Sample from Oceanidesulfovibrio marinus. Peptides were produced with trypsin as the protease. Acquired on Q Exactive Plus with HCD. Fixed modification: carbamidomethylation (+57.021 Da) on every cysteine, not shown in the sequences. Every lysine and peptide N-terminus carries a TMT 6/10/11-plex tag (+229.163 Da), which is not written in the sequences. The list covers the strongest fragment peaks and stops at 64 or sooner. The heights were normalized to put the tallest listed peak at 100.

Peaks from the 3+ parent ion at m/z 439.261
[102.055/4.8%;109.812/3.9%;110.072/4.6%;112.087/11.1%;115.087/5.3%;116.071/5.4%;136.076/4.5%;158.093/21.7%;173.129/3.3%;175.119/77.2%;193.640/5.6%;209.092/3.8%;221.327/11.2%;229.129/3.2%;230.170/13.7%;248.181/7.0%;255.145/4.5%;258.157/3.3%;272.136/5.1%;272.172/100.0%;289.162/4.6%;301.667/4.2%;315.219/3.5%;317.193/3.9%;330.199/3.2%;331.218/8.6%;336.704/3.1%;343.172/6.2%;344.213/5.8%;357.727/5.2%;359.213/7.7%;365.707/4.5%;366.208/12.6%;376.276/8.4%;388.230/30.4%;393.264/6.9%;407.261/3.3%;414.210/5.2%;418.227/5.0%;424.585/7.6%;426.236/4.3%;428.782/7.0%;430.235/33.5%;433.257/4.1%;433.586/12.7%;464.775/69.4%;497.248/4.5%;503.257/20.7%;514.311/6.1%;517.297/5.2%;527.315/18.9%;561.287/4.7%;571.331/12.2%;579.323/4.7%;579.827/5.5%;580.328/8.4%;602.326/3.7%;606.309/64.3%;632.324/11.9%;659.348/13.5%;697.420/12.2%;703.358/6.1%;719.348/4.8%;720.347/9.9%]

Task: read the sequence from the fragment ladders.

Precursor record: m/z 439.261 | charge 3+ | neutral mass 1314.761 Da.

The y series is read from the C-terminus and starts from water plus a proton (19.018):
y1 175.119: +156.101 = R
y2 289.162: +114.043 = N
y3 388.230: +99.068 = V
y4 503.257: +115.027 = D
y5 602.326: +99.069 = V
y6 659.348: +57.022 = G
Last y ion to whole peptide (MH+): 656.42 = a stretch of undetermined residues

Putting the steps together: (656.42 Da)GVDVNR. This is not a full sequence.

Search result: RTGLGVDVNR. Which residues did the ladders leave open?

(+229.16)-RTGL accounts for the 656.42 gap (calc. 656.417).
Whole peptide: calculated 1314.757 Da, measured 1314.761.

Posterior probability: 0.99
Fragment ions: 175.12 y1, 464.78 b7^2, 388.23 y3, 158.09 y1-NH3, 503.26 y4, 527.32 b3-NH3, 230.17 cleaved tag, 659.35 y6, 433.59 precursor-NH3^3, 697.42 b5-NH3, 571.33 b9^2, 112.09 Imm-R-NH3, 514.31 b8^2, 193.64 b1^2, 357.73 b5^2, 272.14 y2-NH3, 289.16 y2, 301.67 y5^2, 433.26 precursor-H2O^3, 602.33 y5, 407.26 b6^2